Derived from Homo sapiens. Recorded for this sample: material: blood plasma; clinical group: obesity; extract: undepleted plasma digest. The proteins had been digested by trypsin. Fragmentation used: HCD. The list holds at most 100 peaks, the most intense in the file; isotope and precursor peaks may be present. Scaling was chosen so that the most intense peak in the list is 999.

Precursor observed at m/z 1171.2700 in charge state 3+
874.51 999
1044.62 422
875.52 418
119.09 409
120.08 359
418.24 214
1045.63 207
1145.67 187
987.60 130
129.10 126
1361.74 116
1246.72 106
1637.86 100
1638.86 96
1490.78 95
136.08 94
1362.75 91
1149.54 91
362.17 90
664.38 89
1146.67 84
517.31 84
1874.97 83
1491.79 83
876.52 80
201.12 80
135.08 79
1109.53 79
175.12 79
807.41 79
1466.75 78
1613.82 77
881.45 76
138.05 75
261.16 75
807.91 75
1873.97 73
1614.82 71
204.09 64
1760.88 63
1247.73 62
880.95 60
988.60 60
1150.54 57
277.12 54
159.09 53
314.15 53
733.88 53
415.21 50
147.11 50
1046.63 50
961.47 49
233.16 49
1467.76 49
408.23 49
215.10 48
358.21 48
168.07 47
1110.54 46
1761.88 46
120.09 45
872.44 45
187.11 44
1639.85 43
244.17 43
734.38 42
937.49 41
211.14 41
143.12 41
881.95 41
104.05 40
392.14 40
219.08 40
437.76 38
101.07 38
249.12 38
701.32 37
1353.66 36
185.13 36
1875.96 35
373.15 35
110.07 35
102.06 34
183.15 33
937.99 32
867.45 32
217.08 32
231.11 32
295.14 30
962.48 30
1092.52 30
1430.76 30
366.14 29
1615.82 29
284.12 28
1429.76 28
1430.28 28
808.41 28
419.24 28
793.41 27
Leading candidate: MSLSSFSVNRPFLFFIFEDTTGLPLFVGSVR at M+1 90%
Monoisotopic mass: 3509.8057 Da
Protein match: Alpha-2-antiplasmin (SERPINF2, P08697)
Residues: 404-434
Protein's organism: Homo sapiens
Neutral mass: 3510.788 Da (M+1 peak)
Stretches of unproven order: M1-S2, L3-F6, S7-R10, P11-F12, P24-L25, G28-V30
Fragment assignments: 874.51 (y8) | 1044.62 (y10) | 875.52 (y8 M+1) | 120.08 (Imm-F) | 418.24 (y4) | 1045.63 (y10 M+1) | 1145.67 (y11) | 987.60 (y9) | 1361.74 (y13) | 1246.72 (y12) | 1637.86 (y15) | 1638.86 (y15 M+1) | 1490.78 (y14) | 1362.75 (y13 M+1) | 664.38 (y6) | 1146.67 (y11 M+1) | 517.31 (y5) | 1874.97 (b16 M+1) | 1491.79 (y14 M+1) | 876.52 (y8 M+2) | 201.12 (internal-SL) | 1109.53 (b10) | 175.12 (y1) | 807.41 (b14 2+) | 1466.75 (b13) | 1613.82 (b14) | 881.45 (b15 2+ M+1) | 261.16 (internal-FL) | 807.91 (b14 2+ M+1) | 1873.97 (b16) | 1614.82 (b14 M+1) | 1760.88 (b15) | 1247.73 (y12 M+1) | 880.95 (b15 2+) | 988.60 (y9 M+1) | 277.12 (internal-FE) | 314.15 (b3-H2O) | 733.88 (b13 2+) | 1046.63 (y10 M+2) | 233.16 (internal-FL-CO) | 1467.76 (b13 M+1) | 408.23 (internal-FLF) | 358.21 (internal-PFL) | 1110.54 (b10 M+1) | 1761.88 (b15 M+1) | 187.11 (internal-SV) | 734.38 (b13 2+ M+1) | 937.49 (b16 2+) | 211.14 (internal-LP) | 881.95 (b15 2+ M+2) | 104.05 (Imm-M) | 392.14 (internal-FED) | 219.08 (b2) | 437.76 (y8 2+) | 249.12 (internal-FE-CO) | 1353.66 (b12) | 1875.96 (b16 M+2) | 102.06 (Imm-E) | 183.15 (internal-LP-CO) | 937.99 (b16 2+ M+1) | 217.08 (internal-DT) | 295.14 (internal-FF) | 1092.52 (b10-NH3) | 1615.82 (b14 M+2) | 1429.76 (y25 2+) | 808.41 (b14 2+ M+2) | 419.24 (y4 M+1)